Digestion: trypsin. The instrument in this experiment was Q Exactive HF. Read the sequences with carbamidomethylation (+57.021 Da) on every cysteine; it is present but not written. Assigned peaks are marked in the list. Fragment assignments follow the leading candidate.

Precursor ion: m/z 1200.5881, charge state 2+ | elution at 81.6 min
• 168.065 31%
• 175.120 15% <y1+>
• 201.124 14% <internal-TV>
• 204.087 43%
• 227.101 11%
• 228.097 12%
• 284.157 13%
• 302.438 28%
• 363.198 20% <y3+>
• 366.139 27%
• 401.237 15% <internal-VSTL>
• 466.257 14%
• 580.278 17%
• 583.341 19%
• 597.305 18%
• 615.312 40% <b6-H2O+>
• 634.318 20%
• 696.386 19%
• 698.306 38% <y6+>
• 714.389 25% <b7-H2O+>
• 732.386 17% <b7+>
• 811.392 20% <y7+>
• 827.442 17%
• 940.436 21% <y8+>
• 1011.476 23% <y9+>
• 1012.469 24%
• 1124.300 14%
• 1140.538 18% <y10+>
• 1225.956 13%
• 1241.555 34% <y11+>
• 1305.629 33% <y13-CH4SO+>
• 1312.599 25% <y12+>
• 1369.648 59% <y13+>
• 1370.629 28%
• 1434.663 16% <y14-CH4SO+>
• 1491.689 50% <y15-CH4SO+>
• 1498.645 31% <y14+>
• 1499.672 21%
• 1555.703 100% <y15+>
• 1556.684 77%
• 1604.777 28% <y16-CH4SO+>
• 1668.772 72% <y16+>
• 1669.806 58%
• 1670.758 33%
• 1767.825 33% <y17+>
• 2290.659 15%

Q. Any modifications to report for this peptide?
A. Yes, namely oxidation on M19.

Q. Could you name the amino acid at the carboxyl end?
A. Arginine, symbol R.

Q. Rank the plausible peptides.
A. MTVSTLVLGEGATEAEISM(+15.99)TSTR
Reliability: confident
Alternative assignments: none

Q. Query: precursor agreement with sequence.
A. Compared with the calculated m/z (1200.5853), the error amounts to +2.4 ppm.

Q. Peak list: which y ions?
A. y1, y3, y6, y7, y8, y9, y10, y11, y12, y13, y14, y15, y16 and y17.